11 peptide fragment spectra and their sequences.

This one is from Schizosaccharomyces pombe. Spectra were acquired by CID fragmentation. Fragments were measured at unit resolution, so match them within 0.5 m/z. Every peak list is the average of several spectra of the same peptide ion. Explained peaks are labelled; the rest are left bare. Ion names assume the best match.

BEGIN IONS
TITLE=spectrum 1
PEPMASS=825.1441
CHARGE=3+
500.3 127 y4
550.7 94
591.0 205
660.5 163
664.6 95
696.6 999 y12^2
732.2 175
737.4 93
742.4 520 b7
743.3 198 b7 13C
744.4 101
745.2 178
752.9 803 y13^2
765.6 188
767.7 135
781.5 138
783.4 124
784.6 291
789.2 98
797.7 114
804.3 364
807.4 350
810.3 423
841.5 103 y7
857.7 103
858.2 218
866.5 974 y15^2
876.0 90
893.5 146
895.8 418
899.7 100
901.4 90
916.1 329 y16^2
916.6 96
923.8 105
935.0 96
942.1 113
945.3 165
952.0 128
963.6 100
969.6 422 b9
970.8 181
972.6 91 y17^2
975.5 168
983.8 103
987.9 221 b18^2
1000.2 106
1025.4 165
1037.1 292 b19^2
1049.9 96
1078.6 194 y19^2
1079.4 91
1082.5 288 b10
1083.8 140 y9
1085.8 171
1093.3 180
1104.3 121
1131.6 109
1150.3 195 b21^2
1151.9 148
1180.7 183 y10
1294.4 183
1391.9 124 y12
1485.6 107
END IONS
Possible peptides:
1. AVFPDLVQVLPNPEINNLVILR	very high

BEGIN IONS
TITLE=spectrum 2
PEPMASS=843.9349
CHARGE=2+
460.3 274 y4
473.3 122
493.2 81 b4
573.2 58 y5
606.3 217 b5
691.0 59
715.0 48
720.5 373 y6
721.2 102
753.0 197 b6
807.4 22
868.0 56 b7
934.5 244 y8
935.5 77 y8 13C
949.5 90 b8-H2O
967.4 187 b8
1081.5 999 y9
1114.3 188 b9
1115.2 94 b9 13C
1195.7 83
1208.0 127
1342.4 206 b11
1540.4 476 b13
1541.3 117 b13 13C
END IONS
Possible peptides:
1. DTEFLFDVFIDVVK	very high

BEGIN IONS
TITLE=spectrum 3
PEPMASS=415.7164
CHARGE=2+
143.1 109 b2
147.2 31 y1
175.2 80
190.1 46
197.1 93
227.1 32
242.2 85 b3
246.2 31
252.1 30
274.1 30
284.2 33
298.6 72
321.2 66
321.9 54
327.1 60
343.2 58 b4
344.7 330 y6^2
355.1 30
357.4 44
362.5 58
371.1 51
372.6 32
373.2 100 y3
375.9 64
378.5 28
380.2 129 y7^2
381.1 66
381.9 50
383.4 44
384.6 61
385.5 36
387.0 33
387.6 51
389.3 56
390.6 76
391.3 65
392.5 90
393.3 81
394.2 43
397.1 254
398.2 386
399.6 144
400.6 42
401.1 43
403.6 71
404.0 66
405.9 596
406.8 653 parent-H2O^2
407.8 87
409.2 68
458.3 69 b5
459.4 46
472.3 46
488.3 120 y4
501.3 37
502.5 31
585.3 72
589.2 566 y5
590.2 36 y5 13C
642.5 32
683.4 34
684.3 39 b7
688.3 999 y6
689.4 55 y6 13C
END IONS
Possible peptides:
1. AAVTDPEK	very high

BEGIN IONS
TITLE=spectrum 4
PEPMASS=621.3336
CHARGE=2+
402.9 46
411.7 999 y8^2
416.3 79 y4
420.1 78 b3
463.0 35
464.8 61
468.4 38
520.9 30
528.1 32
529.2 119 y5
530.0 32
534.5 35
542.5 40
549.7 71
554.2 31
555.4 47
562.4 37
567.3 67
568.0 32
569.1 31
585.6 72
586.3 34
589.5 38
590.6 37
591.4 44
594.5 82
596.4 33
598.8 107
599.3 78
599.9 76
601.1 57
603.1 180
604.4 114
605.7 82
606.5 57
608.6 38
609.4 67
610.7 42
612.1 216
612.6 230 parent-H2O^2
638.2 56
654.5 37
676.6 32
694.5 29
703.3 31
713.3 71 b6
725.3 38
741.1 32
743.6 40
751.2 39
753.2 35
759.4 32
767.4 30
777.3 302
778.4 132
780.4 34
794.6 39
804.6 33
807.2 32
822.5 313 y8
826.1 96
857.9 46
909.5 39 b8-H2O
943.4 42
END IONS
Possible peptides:
1. C(+39.99)YIPPVLTPAK	very high

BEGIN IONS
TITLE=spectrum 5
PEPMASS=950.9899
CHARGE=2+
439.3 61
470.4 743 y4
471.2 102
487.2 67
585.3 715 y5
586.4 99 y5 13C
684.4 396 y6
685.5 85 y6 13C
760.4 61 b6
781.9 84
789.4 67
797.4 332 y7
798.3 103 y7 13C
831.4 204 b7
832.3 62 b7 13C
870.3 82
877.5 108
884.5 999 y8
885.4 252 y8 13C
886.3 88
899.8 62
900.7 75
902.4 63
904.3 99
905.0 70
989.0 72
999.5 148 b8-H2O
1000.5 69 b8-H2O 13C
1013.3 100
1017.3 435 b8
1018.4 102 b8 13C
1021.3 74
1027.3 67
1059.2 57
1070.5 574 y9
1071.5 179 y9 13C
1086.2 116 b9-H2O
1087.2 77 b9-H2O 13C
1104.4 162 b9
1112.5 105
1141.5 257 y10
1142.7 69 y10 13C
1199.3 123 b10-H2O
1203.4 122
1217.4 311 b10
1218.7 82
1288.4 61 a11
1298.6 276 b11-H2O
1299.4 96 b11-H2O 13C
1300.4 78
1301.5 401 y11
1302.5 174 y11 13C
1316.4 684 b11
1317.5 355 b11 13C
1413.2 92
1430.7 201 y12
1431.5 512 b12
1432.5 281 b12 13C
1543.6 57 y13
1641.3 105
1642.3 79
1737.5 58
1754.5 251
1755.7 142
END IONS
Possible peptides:
1. IDELEC(+57.02)AWSLVDPLLK	very high

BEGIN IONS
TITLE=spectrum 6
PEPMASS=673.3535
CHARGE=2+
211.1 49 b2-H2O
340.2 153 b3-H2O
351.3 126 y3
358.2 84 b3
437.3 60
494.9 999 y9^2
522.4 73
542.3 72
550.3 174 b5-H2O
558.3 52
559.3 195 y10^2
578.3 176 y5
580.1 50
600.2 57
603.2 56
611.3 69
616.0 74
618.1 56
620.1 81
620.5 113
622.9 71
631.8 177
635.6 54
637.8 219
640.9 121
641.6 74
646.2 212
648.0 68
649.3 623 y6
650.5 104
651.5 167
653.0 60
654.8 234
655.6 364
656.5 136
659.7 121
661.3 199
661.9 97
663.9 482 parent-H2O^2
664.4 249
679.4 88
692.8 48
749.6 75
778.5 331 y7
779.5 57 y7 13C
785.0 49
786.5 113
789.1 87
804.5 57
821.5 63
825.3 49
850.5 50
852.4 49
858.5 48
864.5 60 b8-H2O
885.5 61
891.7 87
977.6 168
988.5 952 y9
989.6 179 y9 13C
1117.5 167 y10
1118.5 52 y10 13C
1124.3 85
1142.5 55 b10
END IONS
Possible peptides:
1. EVEPLEANLFGK	very high

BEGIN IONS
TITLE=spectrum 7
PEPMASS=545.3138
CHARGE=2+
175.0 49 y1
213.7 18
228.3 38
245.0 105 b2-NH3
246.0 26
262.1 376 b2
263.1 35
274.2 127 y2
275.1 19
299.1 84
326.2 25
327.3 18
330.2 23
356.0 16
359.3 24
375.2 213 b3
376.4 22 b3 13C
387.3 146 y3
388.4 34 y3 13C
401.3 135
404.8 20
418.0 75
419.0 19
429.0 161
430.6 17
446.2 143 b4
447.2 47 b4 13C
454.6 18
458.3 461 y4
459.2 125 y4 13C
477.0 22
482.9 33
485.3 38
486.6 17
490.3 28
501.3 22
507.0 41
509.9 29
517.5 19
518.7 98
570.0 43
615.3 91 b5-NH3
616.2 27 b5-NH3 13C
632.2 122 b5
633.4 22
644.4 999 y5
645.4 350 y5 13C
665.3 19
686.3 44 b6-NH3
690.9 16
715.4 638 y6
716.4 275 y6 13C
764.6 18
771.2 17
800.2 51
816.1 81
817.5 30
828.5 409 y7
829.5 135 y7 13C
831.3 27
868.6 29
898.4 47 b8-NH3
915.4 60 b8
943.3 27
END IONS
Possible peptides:
1. FNLAWALVR	very high

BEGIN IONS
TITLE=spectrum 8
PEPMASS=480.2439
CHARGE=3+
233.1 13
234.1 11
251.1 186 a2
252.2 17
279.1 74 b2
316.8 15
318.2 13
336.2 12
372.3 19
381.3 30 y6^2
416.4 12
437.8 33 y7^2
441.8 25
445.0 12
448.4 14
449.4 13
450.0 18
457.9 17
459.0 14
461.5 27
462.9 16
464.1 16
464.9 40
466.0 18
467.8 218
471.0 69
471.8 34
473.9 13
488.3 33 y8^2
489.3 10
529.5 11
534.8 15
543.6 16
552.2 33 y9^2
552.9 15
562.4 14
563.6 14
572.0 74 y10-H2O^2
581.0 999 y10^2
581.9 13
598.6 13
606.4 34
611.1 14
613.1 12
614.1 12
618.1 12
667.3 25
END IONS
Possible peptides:
1. DYGQTIETDIKR	very high

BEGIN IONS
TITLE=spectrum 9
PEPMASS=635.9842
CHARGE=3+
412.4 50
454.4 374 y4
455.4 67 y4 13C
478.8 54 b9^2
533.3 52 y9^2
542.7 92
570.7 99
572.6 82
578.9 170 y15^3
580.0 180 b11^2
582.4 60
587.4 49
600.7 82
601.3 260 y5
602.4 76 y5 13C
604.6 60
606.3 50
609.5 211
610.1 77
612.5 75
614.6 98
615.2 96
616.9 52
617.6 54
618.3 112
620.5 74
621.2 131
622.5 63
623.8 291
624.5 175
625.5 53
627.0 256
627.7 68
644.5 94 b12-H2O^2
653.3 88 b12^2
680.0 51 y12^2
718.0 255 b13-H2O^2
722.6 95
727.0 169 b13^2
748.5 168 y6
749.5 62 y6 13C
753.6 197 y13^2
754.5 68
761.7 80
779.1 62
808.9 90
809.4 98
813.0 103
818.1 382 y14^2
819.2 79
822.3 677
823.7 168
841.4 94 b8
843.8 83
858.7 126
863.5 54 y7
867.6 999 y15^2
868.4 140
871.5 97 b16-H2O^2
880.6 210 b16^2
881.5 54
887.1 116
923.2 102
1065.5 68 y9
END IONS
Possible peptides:
1. ATVEFHGVDSDFFPPIK	very high

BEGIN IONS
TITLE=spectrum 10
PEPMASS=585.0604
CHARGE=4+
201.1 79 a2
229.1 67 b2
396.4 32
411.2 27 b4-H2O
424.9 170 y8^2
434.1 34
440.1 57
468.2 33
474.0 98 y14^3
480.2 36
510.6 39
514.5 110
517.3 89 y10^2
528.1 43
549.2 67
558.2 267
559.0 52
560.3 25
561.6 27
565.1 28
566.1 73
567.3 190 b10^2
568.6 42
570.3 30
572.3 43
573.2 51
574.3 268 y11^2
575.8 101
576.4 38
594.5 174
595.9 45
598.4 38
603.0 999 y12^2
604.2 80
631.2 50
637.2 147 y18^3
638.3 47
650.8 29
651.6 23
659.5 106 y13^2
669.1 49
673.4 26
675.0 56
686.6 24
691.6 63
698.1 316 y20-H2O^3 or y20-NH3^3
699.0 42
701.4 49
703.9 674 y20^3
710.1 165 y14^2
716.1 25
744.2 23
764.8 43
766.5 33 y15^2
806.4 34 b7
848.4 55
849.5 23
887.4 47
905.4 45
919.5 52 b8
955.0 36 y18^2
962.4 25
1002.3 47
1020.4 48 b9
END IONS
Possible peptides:
1. DISLVDYITIGNGQPLPHTAGR	very high

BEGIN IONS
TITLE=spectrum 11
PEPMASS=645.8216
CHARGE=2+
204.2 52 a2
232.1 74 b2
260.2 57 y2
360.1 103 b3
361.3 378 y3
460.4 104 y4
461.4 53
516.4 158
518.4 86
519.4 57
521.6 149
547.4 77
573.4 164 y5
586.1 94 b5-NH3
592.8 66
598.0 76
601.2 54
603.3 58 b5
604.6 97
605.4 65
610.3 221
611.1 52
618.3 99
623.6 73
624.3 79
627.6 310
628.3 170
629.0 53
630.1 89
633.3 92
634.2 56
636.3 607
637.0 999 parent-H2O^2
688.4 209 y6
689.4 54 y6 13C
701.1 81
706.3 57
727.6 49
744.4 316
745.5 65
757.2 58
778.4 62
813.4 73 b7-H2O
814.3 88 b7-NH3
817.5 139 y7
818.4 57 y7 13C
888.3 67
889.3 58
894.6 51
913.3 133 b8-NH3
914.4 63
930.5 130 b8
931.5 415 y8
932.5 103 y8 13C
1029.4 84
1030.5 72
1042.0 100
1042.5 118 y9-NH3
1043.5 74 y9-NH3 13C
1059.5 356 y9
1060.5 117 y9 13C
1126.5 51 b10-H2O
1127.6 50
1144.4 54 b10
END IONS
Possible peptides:
1. C(+57.02)AQNEDLVTLK	very high